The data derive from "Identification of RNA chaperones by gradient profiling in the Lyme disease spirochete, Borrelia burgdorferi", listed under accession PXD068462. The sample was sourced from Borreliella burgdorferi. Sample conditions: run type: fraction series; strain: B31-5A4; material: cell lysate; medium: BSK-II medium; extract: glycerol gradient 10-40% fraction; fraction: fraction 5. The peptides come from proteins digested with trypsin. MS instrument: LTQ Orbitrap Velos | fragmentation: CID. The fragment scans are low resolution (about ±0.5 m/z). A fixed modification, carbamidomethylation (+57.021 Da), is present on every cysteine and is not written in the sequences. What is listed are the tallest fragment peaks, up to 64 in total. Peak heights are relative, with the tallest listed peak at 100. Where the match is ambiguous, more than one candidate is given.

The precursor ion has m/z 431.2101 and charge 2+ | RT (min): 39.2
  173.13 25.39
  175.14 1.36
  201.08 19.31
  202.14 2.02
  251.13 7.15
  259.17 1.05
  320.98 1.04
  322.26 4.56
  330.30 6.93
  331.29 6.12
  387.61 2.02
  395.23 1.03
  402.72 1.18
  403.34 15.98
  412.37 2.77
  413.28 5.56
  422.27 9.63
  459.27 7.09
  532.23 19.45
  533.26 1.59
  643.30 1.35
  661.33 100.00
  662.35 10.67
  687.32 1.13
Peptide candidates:
#1 SLEEPMR, probability 0.99
Mods: none; Matched intensity: 89%; Protein: Chaperonin GroEL (groEL, P0C923); Protein positions: 446-452; Residues whose order the peaks leave open: P5-M6
Fragment matches: y1+ 175.14, y3+ 403.34, y4+ 532.23, y5+ 661.33, y6++ 387.61, b2+ 201.08, b3+ 330.30, b4+ 459.27, b6+ 687.32, y5-H2O+ 643.30, y5-H2O++ 322.26, a2+ 173.13, parent-H2O++ 422.27, y4+ M+1 533.26, y5+ M+1 662.35